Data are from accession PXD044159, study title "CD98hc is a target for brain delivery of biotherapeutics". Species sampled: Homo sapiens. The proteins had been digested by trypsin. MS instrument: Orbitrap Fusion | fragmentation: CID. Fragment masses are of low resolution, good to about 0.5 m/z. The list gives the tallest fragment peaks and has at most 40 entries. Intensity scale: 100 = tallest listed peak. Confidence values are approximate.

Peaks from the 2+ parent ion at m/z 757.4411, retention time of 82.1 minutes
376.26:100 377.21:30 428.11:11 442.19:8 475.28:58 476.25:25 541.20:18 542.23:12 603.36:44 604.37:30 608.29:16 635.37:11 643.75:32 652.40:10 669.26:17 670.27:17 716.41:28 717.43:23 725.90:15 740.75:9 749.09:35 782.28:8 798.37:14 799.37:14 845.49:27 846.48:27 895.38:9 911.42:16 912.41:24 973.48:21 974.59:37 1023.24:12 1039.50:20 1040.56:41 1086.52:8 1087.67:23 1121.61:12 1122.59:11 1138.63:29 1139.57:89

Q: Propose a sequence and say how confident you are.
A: VEAQLQELQVK(tmt) (confidence 99%)

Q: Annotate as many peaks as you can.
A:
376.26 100 y(1)
377.21 30 y(1) isotope
428.11 11 b(4)
442.19 8 unknown
475.28 58 y(2)
476.25 25 y(2) isotope
541.20 18 b(5)
542.23 12 unknown
603.36 44 y(3)
604.37 30 unknown
608.29 16 unknown
635.37 11 unknown
643.75 32 y(9)++
652.40 10 unknown
669.26 17 b(6)
670.27 17 unknown
716.41 28 y(4)
717.43 23 unknown
725.90 15 unknown
740.75 9 unknown
749.09 35 unknown
782.28 8 unknown
798.37 14 b(7)
799.37 14 unknown
845.49 27 y(5)
846.48 27 unknown
895.38 9 unknown
911.42 16 b(8)
912.41 24 unknown
973.48 21 y(6)
974.59 37 unknown
1023.24 12 unknown
1039.50 20 b(9)
1040.56 41 unknown
1086.52 8 y(7)
1087.67 23 unknown
1121.61 12 b(10)-NH3
1122.59 11 unknown
1138.63 29 b(10)
1139.57 89 unknown

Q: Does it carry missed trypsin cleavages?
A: It has none.

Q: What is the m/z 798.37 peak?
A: The peak at m/z 798.37 comes from b(7), that is, the first 7 residues (VEAQLQE), charge 1+.